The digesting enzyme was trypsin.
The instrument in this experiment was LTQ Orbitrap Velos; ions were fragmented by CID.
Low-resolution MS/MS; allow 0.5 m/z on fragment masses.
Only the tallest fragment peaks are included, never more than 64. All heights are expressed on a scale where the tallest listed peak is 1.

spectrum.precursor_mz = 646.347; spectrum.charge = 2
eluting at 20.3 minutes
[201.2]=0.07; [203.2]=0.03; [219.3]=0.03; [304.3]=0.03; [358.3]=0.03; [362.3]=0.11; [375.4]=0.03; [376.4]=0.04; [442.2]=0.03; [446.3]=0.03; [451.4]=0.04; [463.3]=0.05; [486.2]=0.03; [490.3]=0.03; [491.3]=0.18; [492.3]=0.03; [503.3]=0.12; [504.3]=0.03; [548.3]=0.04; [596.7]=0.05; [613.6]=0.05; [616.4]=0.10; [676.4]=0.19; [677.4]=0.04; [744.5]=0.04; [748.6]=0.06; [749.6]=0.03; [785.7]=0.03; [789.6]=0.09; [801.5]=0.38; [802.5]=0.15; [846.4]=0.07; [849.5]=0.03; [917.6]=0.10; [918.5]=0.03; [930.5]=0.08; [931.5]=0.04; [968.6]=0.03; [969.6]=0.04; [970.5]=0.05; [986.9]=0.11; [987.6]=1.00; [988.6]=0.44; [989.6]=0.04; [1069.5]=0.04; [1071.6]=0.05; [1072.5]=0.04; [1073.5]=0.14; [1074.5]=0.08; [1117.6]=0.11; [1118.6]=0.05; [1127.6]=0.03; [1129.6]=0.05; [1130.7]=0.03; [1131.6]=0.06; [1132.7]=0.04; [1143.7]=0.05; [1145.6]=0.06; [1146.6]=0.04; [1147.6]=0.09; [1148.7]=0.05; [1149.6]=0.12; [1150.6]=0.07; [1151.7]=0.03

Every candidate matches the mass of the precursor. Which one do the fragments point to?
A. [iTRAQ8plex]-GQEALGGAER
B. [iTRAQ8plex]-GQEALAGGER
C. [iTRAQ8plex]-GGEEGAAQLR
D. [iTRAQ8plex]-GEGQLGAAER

D
Matched b and y ions per candidate: 9 for A, 8 for B, 6 for C and 17 for D.

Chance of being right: 99%
Assignments:
304.3  y2
358.3  y3-NH3
362.3  b1
375.4  y3
446.3  y4
463.3  a2
486.2  y5-NH3
491.3  b2
492.3  b2 isotope
503.3  y5
504.3  y5 isotope
548.3  b3
616.4  y6
676.4  b4
677.4  b4 isotope
744.5  y7
789.6  b5
801.5  y8
802.5  y8 isotope
917.6  b7
918.5  b7 isotope
930.5  y9
931.5  y9 isotope
970.5  b8-H2O
1117.6  b9
1118.6  b9 isotope